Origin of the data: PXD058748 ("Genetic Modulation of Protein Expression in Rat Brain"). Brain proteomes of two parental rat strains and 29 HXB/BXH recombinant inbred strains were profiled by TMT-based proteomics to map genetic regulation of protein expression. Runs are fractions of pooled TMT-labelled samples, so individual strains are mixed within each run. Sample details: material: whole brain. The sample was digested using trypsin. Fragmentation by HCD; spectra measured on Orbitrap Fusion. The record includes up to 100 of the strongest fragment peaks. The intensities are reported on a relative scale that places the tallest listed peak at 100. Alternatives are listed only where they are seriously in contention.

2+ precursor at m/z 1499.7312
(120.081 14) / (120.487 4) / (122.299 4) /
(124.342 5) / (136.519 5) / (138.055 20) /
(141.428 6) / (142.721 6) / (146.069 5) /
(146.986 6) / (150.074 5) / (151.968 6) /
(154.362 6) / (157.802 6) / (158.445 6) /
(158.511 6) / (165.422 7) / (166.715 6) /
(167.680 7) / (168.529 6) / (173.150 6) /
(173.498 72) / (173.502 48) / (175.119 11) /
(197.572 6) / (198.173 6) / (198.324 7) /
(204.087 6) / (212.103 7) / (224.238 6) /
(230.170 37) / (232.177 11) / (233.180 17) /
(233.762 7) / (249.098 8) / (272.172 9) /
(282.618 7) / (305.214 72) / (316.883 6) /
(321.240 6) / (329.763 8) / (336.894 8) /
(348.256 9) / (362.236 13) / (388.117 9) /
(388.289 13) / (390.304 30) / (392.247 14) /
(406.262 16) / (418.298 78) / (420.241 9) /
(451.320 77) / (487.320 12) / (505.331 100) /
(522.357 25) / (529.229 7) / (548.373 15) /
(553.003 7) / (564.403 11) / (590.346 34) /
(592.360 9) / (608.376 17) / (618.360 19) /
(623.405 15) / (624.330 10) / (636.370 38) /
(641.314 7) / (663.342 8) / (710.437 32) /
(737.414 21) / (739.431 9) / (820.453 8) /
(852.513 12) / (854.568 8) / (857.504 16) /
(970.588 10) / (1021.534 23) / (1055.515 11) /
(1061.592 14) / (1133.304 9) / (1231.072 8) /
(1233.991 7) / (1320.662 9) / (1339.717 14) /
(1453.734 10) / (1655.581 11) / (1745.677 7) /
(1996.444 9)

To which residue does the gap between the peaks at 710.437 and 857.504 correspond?
Peak-to-peak difference 147.067; matches phenylalanine (F), residue mass 147.068.

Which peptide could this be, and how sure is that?
(tmtpro)-LSMPSGGSLFGDDDDDDLFSTAK(tmtpro)
Probability correct: 99%

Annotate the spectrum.
505.331 = b2; 418.298 = b1; 451.320 = y1; 305.214 = tag ion; 636.370 = b3; 710.437 = y4; 390.304 = a1; 522.357 = y2; 1021.534 = b8; 618.360 = b3-H2O; 608.376 = a3; 857.504 = y5; 623.405 = y3; 120.081 = immonium F; 487.320 = b2-H2O; 970.588 = y6; 1453.734 = b12; 820.453 = b5

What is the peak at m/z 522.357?
What appears at m/z 522.357 is y2, namely the last 2 residues (AK), charge 1+.